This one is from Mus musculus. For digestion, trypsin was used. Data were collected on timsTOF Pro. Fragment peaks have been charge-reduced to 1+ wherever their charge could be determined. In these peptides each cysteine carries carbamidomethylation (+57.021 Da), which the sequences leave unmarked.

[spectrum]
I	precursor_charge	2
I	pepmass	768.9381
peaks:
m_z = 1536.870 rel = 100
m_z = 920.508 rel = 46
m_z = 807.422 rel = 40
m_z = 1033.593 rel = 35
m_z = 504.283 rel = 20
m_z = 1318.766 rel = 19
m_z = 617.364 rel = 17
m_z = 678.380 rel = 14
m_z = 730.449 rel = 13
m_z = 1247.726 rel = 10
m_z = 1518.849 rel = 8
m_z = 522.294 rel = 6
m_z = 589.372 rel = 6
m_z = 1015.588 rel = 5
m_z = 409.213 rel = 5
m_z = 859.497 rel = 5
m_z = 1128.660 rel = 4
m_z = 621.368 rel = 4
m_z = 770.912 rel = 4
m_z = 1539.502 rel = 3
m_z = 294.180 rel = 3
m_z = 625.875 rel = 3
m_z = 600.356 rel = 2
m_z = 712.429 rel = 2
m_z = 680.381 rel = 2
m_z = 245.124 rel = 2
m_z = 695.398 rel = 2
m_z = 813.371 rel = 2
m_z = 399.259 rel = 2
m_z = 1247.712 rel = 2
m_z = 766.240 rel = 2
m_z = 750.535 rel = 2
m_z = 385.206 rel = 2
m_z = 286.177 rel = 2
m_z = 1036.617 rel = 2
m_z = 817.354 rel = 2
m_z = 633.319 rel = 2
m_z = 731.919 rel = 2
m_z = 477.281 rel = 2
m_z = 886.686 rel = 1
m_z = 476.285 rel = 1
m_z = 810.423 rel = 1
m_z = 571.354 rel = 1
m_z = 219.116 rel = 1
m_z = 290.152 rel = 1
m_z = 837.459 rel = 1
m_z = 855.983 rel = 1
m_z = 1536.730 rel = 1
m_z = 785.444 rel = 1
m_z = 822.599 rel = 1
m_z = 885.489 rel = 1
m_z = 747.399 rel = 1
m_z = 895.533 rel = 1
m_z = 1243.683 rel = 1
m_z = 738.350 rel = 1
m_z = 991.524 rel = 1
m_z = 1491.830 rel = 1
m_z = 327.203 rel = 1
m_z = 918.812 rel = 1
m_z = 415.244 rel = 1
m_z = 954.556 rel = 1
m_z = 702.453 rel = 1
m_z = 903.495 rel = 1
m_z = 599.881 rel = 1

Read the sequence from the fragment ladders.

At charge 2+, a precursor m/z of 768.9381 gives a neutral mass of 1535.862 Da.

y ions in order from the C-terminus, measured from water plus a proton (19.018):
y2 294.180: +275.162 = a gap that may be F + K (this step gives no order)
y3 409.213: +115.033 = D
y4 522.294: +113.081 = L/I
y5 621.368: +99.074 = V
y6 678.380: +57.012 = G
y7 807.422: +129.042 = E
y8 920.508: +113.086 = L/I
y9 1033.593: +113.085 = L/I
y? 1247.726: +214.133 = a gap that may be L/I + T (this step gives no order)
y? 1318.766: +71.040 = A
MH+ minus the last y ion: 218.10 = a gap that may be A + F (this step gives no order)

The b ladder begins at 1.007 (a proton) and is read from the N-terminus:
b2 219.116: +218.109 = a gap that may be A + F (this step gives no order)
b3 290.152: +71.036 = A
b? 504.283: +214.131 = a gap that may be L/I + T (this step gives no order)
b? 617.364: +113.081 = L/I
b? 730.449: +113.085 = L/I
b? 859.497: +129.048 = E
b? 1015.588: +156.091 = a gap that may be R, or G + V (this step gives no order)
b? 1128.660: +113.072 = L/I
b? 1243.683: +115.023 = D
Last b -> MH+ - H2O (whole peptide): 275.18 = a gap that may be F + K (this step gives no order)

So far the sequence reads <218.109>A<214.131>LLEGVLD<275.162>, with masses in place of the unread parts. Mass does not tell L from I, so L stands for either.

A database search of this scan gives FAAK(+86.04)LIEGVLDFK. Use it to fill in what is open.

FA weighs 218.106, for the gap of 218.109.
K(+86.04) weighs 214.132, for the gap of 214.131.
FK weighs 275.163, for the gap of 275.162.
Its calculated mass is 1535.860 Da, and the precursor gives 1535.862.

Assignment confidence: 0.90
Explained peaks:
  219.116 b2
  286.177 internal AK(+86.04)
  290.152 b3
  294.180 y2
  385.206 internal GVLD
  399.259 internal AK(+86.04)L
  409.213 y3
  476.285 a4
  504.283 b4
  522.294 y4
  589.372 a5
  617.364 b5
  621.368 y5
  678.380 y6
  695.398 y12^2+
  702.453 a6
  712.429 b6-H2O
  730.449 b6
  807.422 y7
  859.497 b7
  903.495 y8-NH3
  920.508 y8
  1015.588 b9
  1033.593 y9
  1128.660 b10
  1243.683 b11
  1247.726 y10
  1318.766 y11
  1536.870 parent